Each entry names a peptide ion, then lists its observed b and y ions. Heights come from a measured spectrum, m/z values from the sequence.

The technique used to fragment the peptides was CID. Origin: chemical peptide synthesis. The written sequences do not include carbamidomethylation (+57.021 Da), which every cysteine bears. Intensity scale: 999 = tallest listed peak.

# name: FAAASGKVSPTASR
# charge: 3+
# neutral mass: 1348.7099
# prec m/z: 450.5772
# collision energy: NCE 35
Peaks
219.11; I=110 <b2>,
266.15; I=60 <y5++>,
290.15; I=50 <b3>,
309.66; I=10 <y6++>,
333.19; I=20 <y3>,
361.19; I=30 <b4>,
410.22; I=20 <b9++>,
434.24; I=20 <y4>,
495.27; I=180 <y10++>,
530.79; I=120 <y11++>,
531.29; I=140 <y5>,
566.31; I=999 <y12++>,
601.83; I=60 <y13++>,
618.32; I=20 <y6>,
717.39; I=10 <y7>,
819.44; I=20 <b9>

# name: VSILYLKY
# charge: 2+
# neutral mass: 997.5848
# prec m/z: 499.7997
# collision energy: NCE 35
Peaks
182.08; I=490 <y1>,
187.11; I=210 <b2>,
300.19; I=170 <b3>,
310.18; I=250 <y2>,
406.75; I=250 <y6++>,
409.26; I=300 <b7++>,
413.28; I=360 <b4>,
423.26; I=320 <y3>,
450.27; I=20 <y7++>,
576.34; I=160 <b5>,
586.32; I=999 <y4>,
689.42; I=440 <b6>,
699.41; I=809 <y5>,
812.49; I=659 <y6>,
817.52; I=739 <b7>,
899.52; I=200 <y7>

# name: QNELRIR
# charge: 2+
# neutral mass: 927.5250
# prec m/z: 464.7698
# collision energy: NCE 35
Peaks
175.12; I=839 <y1>,
243.11; I=170 <b2>,
279.20; I=969 <y4++>,
288.20; I=639 <y2>,
321.17; I=30 <b5++>,
343.72; I=200 <y5++>,
372.15; I=330 <b3>,
377.71; I=200 <b6++>,
400.74; I=569 <y6++>,
444.30; I=210 <y3>,
485.24; I=60 <b4>,
557.39; I=999 <y4>,
641.34; I=360 <b5>,
686.43; I=310 <y5>,
754.42; I=849 <b6>,
800.47; I=210 <y6>

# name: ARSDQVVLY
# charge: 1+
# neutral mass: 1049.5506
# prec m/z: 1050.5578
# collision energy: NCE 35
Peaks
315.18; I=30 <b3>,
430.20; I=100 <b4>,
657.33; I=110 <b6>,
756.40; I=460 <b7>,
823.42; I=20 <y7>,
869.48; I=999 <b8>

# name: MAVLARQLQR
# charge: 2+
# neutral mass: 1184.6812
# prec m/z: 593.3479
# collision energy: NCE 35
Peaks
175.12; I=395 <y1>,
203.08; I=340 <b2>,
302.15; I=615 <b3>,
303.18; I=165 <y2>,
350.71; I=66 <y5++>,
385.72; I=11 <b7++>,
386.23; I=55 <y6++>,
415.24; I=77 <b4>,
416.26; I=165 <y3>,
442.77; I=110 <y7++>,
486.27; I=88 <b5>,
492.31; I=110 <y8++>,
506.29; I=55 <b9++>,
527.83; I=88 <y9++>,
544.32; I=483 <y4>,
642.38; I=252 <b6>,
700.42; I=33 <y5>,
770.43; I=165 <b7>,
771.46; I=110 <y6>,
883.52; I=384 <b8>,
884.54; I=220 <y7>,
983.61; I=154 <y8>,
1011.58; I=999 <b9>

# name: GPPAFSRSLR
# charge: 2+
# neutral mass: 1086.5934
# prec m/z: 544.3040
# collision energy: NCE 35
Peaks
155.08; I=54 <b2>,
175.12; I=446 <y1>,
252.13; I=196 <b3>,
288.20; I=107 <y2>,
323.17; I=196 <b4>,
357.19; I=54 <b7++>,
375.24; I=303 <y3>,
383.22; I=71 <y6++>,
400.71; I=54 <b8++>,
418.74; I=36 <y7++>,
457.25; I=71 <b9++>,
467.27; I=285 <y8++>,
470.24; I=214 <b5>,
515.79; I=392 <y9++>,
531.34; I=89 <y4>,
557.27; I=36 <b6>,
618.37; I=143 <y5>,
713.37; I=250 <b7>,
765.44; I=161 <y6>,
800.40; I=196 <b8>,
836.47; I=749 <y7>,
913.49; I=999 <b9>,
933.53; I=428 <y8>

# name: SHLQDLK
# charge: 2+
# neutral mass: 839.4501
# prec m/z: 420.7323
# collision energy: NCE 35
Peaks
147.11; I=50 <y1>,
225.10; I=230 <b2>,
260.20; I=779 <y2>,
338.18; I=90 <b3>,
375.22; I=20 <y3>,
377.22; I=70 <y6++>,
466.24; I=20 <b4>,
503.28; I=70 <y4>,
581.27; I=999 <b5>,
616.37; I=330 <y5>,
694.35; I=60 <b6>

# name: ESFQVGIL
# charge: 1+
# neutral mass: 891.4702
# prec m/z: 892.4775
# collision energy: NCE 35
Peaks
401.28; I=20 <y4>,
492.21; I=40 <b4>,
529.33; I=30 <y5>,
591.28; I=170 <b5>,
648.30; I=70 <b6>,
676.40; I=20 <y6>,
761.38; I=999 <b7>,
763.43; I=10 <y7>

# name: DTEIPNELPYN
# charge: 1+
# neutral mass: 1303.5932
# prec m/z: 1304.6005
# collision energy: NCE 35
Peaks
393.18; I=30 <y3>,
506.26; I=40 <y4>,
635.30; I=20 <y5>,
670.30; I=30 <b6>,
799.35; I=170 <b7>,
846.40; I=949 <y7>,
912.43; I=999 <b8>,
959.48; I=100 <y8>,
1009.48; I=20 <b9>,
1088.53; I=20 <y9>,
1172.55; I=100 <b10>,
1189.57; I=20 <y10>

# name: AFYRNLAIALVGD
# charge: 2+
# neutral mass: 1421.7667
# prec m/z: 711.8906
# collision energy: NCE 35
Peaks
290.13; I=90 <y3>,
403.22; I=60 <y4>,
418.72; I=140 <b7++>,
474.26; I=220 <y5>,
475.27; I=50 <b8++>,
510.78; I=270 <b9++>,
567.33; I=909 <b10++>,
587.34; I=60 <y6>,
602.84; I=70 <y11++>,
616.86; I=999 <b11++>,
645.37; I=170 <b12++>,
658.38; I=40 <y7>,
676.37; I=20 <y12++>,
765.40; I=40 <b6>,
836.44; I=90 <b7>,
949.53; I=450 <b8>,
1020.56; I=250 <b9>,
1133.65; I=230 <b10>